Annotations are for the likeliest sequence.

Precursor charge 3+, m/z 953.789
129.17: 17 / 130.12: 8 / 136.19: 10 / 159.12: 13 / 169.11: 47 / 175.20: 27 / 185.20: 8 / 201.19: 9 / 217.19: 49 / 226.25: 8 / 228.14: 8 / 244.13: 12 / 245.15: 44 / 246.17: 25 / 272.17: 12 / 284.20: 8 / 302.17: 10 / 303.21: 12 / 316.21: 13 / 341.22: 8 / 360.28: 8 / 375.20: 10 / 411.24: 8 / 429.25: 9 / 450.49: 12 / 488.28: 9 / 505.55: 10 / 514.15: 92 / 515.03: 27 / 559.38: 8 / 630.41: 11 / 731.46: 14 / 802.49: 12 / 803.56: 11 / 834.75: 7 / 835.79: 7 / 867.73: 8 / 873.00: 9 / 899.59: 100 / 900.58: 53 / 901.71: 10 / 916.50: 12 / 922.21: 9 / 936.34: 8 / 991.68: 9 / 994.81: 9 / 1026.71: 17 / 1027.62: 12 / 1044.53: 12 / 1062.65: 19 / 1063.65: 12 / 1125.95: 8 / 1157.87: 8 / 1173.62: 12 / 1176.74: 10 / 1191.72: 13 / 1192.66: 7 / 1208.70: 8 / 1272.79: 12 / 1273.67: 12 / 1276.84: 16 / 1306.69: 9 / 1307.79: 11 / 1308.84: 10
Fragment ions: 175.20 (y(1) +R); 246.17 (y(2) +A); 375.20 (y(3) +E); 488.28 (y(4) +I); 559.38 (y(5) +A); 630.41 (y(6) +A); 731.46 (y(7) +T); 802.49 (y(8) +A); 899.59 (y(9) +P); 450.49 (y(9)++); 1062.65 (y(10) +Y); 1191.72 (y(11) +E); 1306.69 (y(12) +D); 1026.71 (y(18)++); 1157.87 (y(20)++ +FD); 1272.79 (y(22)++ +ET); 245.15 (b(2) +LM); 316.21 (b(3) +A); 834.75 (b(14)++); 1307.79 (b(23)++); 1173.62 (y(11)-H2O); 217.19 (a(2)); 228.14 (y(2)-H2O or b(2)-NH3); 136.19 (Imm-Y); 900.58 (y(9) 13C); 1063.65 (y(10) 13C); 1192.66 (y(11) 13C)
Sequence: LMAETFDKNM[+15.9949]IDKDEYPATAAIEAR
Probability: 0.99
Formula: C123H195N31O43S2; Calculated monoisotopic mass: 2858.3466 Da; Intensity explained: 51%; Backbone bonds with an ion: 16 of 24; Observed mass: 2858.345 Da

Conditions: Sample source (organism): Mycolicibacterium smegmatis. Sample details: material: whole cells; medium: Middlebrook 7H9; time: mid-exponential phase (OD600 0.8); genotype: wild type. Protein cleavage by trypsin. Measured on Orbitrap Fusion. Fragment tolerance: 0.5 m/z.